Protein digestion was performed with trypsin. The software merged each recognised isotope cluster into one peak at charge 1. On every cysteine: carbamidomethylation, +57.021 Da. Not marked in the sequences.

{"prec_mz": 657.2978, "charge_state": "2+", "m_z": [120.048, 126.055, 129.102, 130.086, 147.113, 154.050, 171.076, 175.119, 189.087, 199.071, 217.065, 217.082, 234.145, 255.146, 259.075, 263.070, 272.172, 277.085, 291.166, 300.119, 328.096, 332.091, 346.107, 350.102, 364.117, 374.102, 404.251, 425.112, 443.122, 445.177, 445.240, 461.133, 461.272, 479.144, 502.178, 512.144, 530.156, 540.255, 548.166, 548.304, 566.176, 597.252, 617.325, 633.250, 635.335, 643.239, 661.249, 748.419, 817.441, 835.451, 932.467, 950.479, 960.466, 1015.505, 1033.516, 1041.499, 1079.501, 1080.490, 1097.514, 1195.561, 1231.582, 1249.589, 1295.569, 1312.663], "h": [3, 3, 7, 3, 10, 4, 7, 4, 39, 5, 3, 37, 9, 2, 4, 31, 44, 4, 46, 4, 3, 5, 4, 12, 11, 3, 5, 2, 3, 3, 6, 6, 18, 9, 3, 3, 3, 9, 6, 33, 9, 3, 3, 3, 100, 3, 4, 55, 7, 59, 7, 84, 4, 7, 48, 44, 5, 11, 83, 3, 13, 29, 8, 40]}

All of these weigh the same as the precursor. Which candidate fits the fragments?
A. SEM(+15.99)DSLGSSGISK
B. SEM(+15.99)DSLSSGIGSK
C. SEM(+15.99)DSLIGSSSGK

SEM(+15.99)DSLSSGIGSK, labeled B. Count the b and y ions that match: 12 for A, 15 for B and 11 for C.

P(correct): 99%
Identified fragments: 129.102 = y1-H2O; 130.086 = y1-NH3; 147.113 = y1; 189.087 = a2; 199.071 = b2-H2O; 217.082 = b2; 234.145 = y2; 259.075 = EM(+15.99)-H2O internal; 263.070 = M(+15.99)D internal; 277.085 = EM(+15.99) internal; 291.166 = y3; 300.119 = b3-CH4SO; 332.091 = M(+15.99)DS-H2O internal; 346.107 = b3-H2O; 350.102 = M(+15.99)DS internal; 364.117 = b3; 404.251 = y4; 461.133 = b4-H2O; 461.272 = y5; 479.144 = b4; 502.178 = b5-CH4SO; 540.255 = y11-H2O^2+; 548.166 = b5-H2O; 548.304 = y6; 566.176 = b5; 617.325 = y7-H2O; 635.335 = y7; 661.249 = b6-H2O; 748.419 = y8; 817.441 = y9-H2O; 835.451 = y9; 932.467 = y10-H2O; 950.479 = y10; 1033.516 = y11-CH4SO; 1079.501 = y11-H2O; 1080.490 = y11-NH3; 1097.514 = y11